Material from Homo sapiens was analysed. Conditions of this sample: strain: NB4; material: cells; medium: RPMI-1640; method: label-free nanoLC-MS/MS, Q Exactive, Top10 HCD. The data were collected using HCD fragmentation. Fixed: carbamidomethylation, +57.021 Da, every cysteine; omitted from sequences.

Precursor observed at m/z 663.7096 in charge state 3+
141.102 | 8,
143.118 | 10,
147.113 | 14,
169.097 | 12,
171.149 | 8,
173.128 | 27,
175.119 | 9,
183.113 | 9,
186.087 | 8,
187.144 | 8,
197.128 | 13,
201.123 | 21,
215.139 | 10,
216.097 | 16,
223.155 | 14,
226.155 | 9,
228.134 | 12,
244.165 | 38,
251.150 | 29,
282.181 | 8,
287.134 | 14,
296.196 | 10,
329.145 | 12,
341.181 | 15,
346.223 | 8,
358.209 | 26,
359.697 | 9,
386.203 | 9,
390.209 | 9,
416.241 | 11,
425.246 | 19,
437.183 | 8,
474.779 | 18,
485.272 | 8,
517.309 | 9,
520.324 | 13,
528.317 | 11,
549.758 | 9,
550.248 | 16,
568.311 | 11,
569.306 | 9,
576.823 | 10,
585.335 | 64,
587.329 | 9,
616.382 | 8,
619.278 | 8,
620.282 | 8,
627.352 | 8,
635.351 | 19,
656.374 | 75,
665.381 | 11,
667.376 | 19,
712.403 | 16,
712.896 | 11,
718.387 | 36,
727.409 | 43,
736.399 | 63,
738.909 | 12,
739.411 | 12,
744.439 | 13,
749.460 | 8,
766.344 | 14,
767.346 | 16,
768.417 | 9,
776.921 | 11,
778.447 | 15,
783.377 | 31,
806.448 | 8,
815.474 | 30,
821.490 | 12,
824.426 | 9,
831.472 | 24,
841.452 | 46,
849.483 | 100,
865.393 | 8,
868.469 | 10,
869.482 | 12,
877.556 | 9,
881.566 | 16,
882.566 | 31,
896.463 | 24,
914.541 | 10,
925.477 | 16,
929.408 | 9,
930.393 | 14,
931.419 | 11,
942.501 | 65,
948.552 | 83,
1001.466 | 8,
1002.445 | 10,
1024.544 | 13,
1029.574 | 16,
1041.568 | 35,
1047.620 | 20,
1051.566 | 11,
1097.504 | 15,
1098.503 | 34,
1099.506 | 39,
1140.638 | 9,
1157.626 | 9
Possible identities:
#1 HLLGVDTLVVTNAAGGLNPK (0.99)
Modifications: none
Theoretical neutral mass: 1988.1055 Da
Explained intensity: 62%
Organism: Homo sapiens
Identified fragments: 147.113 is y(1), 244.165 is y(2), 358.209 is y(3), 528.317 is y(5), 585.335 is y(6), 656.374 is y(7), 727.409 is y(8), 841.452 is y(9), 942.501 is y(10), 1041.568 is y(11), 1140.638 is y(12), 251.150 is b(2), 520.324 is b(5), 635.351 is b(6), 736.399 is b(7), 849.483 is b(8), 425.246 is b(8)(2+), 948.552 is b(9), 474.779 is b(9)(2+), 1047.620 is b(10), 667.376 is b(13)(2+), 226.155 is y(2)-H2O, 341.181 is y(3)-NH3, 568.311 is y(6)-NH3, 824.426 is y(9)-NH3, 925.477 is y(10)-NH3, 1024.544 is y(11)-NH3, 346.223 is b(3)-H2O, 718.387 is b(7)-H2O, 359.697 is b(7)-H2O(2+), 831.472 is b(8)-H2O, 416.241 is b(8)-H2O(2+), 223.155 is a(2), 821.490 is a(8), 173.128 is internal VT-CO, 183.113 is internal VT-H2O, 186.087 is internal NA, 187.144 is internal TL-CO, 197.128 is internal TL-H2O, 201.123 is internal VT, 215.139 is internal TL, 216.097 is internal TN, 228.134 is internal LN, 287.134 is internal TNA, 386.203 is internal VTNA